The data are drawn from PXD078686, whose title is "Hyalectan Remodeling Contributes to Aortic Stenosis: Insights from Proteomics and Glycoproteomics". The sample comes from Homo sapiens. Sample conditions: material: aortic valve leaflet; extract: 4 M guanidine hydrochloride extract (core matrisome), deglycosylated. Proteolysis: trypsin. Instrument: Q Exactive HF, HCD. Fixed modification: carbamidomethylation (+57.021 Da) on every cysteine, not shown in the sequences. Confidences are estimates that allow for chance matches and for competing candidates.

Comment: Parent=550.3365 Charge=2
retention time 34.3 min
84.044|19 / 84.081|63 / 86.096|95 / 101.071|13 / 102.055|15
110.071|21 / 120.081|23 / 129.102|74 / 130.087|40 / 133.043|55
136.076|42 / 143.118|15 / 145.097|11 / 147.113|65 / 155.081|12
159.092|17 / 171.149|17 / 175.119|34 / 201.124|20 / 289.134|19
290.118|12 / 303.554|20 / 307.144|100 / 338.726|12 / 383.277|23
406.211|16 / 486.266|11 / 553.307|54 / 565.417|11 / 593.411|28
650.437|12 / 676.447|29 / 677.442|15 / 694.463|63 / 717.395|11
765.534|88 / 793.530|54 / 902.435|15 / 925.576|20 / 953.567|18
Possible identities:
* RILPLTVCK | 0.99
Precursor error: +0.1 ppm; Explained intensity: 71%; Backbone bonds with an ion: 5 of 8; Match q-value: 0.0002; Protein's organism: Homo sapiens; Order taken from the database: R1-L3, P4-L5
Peak identities: [(84.08, "imm. K-NH3"), (86.10, "imm. L/I"), (129.10, "y1-H2O+"), (130.09, "y1-NH3+"), (133.04, "imm. C(cam)"), (147.11, "y1+"), (201.12, "int. TV"), (289.13, "y2-H2O+"), (290.12, "y2-NH3+"), (307.14, "y2+"), (338.73, "b6-H2O++"), (383.28, "b3+"), (406.21, "y3+"), (565.42, "a5+"), (593.41, "b5+"), (676.45, "b6-H2O+"), (677.44, "b6-NH3+"), (694.46, "b6+"), (717.40, "y6+"), (765.53, "a7+"), (793.53, "b7+"), (953.57, "b8+")]